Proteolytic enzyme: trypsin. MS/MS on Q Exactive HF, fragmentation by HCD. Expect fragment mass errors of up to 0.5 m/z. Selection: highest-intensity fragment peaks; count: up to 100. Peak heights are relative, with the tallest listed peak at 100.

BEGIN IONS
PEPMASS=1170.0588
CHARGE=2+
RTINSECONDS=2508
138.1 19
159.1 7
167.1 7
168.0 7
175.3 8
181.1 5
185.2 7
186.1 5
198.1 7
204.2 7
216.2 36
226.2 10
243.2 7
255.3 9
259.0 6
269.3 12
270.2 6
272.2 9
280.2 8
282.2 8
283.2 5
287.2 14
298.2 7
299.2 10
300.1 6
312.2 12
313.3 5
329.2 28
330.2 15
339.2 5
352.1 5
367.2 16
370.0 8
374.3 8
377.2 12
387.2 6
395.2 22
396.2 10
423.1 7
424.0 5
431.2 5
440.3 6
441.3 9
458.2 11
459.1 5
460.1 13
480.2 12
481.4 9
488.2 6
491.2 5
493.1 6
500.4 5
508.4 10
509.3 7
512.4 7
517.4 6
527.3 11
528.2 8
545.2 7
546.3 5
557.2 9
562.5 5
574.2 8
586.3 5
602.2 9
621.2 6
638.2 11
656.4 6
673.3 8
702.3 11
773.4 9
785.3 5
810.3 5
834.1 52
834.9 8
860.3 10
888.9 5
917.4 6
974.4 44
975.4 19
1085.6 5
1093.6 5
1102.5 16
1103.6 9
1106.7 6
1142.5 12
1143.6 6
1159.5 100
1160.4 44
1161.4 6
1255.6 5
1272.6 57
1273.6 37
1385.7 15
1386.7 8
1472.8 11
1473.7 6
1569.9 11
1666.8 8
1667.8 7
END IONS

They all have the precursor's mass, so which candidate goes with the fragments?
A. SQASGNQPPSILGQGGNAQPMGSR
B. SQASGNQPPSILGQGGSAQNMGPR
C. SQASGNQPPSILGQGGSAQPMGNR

B: SQASGNQPPSILGQGGSAQNMGPR.

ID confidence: high
Peak assignments: 198.1 b2-H2O, 216.2 b2, 272.2 y2, 287.2 b3, 312.2 y3-NH3, 329.2 y3, 374.3 b4, 431.2 b5, 460.1 y4, 527.3 b6-H2O, 545.2 b6, 557.2 y5-NH3, 574.2 y5, 656.4 b7-NH3, 673.3 b7, 702.3 y6, 773.4 y7, 785.3 y16 2+, 834.1 y17 2+, 860.3 y8, 917.4 y9, 974.4 y10, 975.4 y10 iso1, 1102.5 y11, 1103.6 y11 iso1, 1142.5 y12-NH3, 1143.6 y12-NH3 iso1, 1159.5 y12, 1160.4 y12 iso1, 1255.6 y13-NH3, 1272.6 y13, 1273.6 y13 iso1, 1385.7 y14, 1386.7 y14 iso1, 1472.8 y15, 1473.7 y15 iso1, 1569.9 y16, 1666.8 y17, 1667.8 y17 iso1